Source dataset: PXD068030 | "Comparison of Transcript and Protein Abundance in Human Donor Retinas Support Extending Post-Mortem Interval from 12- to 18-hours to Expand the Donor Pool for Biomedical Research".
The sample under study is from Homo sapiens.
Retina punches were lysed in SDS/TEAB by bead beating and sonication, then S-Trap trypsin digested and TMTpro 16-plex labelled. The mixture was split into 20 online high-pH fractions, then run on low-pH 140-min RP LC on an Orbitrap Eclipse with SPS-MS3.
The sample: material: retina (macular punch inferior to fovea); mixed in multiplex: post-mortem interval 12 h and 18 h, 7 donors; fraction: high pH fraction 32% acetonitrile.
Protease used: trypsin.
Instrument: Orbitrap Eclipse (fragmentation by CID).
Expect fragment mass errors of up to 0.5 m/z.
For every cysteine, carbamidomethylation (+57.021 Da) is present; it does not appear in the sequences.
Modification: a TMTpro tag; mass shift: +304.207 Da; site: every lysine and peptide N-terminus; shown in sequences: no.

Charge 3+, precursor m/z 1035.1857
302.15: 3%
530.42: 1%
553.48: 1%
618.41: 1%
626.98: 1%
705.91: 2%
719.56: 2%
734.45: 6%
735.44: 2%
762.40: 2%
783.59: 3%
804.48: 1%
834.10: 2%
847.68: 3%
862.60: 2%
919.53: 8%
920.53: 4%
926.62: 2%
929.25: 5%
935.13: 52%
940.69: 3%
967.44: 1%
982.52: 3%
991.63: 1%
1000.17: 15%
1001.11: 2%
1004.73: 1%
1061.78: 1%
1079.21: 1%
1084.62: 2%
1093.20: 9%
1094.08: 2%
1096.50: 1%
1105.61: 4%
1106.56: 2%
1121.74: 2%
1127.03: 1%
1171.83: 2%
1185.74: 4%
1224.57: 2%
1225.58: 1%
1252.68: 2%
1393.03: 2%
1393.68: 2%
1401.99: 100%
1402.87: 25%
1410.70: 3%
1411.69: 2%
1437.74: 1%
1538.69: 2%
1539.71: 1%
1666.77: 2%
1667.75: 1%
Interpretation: NQSQGYNQWQQGQFWGQKPW - near certain
PTMs: only the fixed ones
Elemental formula: C130[13C]14H201N35[15N]4O38
Monoisotopic mass: 3102.5346 Da
Precursor error: +0.2 ppm
Bond coverage: 13 of 19
Species: Homo sapiens
Stretches of unproven order: N1-Q4, G5-Y6, G12-Q13, P19-W20
Interpreted peaks: y2 at 302.15, y3 at 734.45, y3 iso1 at 735.44, b4 at 762.40, y10++ at 783.59, b11++ at 834.10, y11++ at 847.68, y5 at 919.53, y5 iso1 at 920.53, b18+++ at 935.13, y12++ at 940.69, b6 at 982.52, b14++ at 1000.17, b15++ at 1093.20, b7 at 1096.50, y6 at 1105.61, y6 iso1 at 1106.56, b16++ at 1121.74, b17++ at 1185.74, b8 at 1224.57, b8 iso1 at 1225.58, y7 at 1252.68, b9-NH3 at 1393.68, b18++ at 1401.99, b9 at 1410.70, b9 iso1 at 1411.69, b10 at 1538.69, b10 iso1 at 1539.71, b11 at 1666.77, b11 iso1 at 1667.75